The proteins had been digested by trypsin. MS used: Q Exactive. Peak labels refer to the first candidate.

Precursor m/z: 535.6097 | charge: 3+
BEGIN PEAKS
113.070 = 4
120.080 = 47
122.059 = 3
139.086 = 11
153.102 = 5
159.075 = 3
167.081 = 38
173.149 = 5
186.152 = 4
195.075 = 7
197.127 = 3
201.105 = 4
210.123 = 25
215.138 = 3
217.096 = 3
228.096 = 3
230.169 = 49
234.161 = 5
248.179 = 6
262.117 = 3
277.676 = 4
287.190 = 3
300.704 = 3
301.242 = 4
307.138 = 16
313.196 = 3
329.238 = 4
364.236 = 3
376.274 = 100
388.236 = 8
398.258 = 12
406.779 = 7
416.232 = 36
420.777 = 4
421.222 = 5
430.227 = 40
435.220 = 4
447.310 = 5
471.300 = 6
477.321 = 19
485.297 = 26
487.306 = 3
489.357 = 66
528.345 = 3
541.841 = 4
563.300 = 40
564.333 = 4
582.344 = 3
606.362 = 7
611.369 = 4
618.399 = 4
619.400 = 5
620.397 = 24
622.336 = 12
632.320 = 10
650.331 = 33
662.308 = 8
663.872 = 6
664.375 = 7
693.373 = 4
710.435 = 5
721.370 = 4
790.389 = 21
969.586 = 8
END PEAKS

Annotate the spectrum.
y1 at 376.274, y2 at 489.357, y3 at 620.397, b1 at 287.190, b2 at 416.232, b3 at 563.300, b4 at 650.331, b5 at 721.370, b4-H2O at 632.320, b6-H3PO4 at 790.389, a2 at 388.236, a4 at 622.336, a5 at 693.373, int. SA at 159.075, Imm-F at 120.080, cleaved tag at 230.169

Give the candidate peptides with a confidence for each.
1. (tmt)-GEFSAS(ph)PMLK(tmt)	99%

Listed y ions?
y1, y2 and y3.

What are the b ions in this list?
b1, b2, b3, b4 and b5.

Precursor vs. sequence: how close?
Taking 535.6102 as the calculated m/z, the error equals -0.9 ppm.